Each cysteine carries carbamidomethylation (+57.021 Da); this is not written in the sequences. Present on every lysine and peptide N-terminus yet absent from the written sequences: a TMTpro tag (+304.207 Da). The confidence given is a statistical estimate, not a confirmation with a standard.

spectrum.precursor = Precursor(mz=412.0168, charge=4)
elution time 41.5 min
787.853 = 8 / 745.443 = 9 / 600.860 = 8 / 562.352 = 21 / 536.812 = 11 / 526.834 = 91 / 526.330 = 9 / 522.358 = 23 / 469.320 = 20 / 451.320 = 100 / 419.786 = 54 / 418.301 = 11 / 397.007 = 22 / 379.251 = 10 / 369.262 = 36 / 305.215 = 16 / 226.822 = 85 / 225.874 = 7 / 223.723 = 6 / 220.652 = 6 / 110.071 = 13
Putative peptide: KTVDAAK
Chance of being right: 99%
Modifications: only the fixed ones
Formula: C55[13C]21H132N12[15N]6O20
Backbone bonds with an ion: 6 of 6
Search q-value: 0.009
Neutral mass: 1644.038 Da
Assignments:
mz,ion
451.320,y1
526.834,b4(2+)
419.786,b2(2+)
369.262,b1(2+)
522.358,y2
562.352,b5(2+)
469.320,b3(2+)
305.215,intact tag

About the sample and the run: Proteins were subjected to digestion with trypsin. What were the spectra measured on? Orbitrap Fusion Lumos.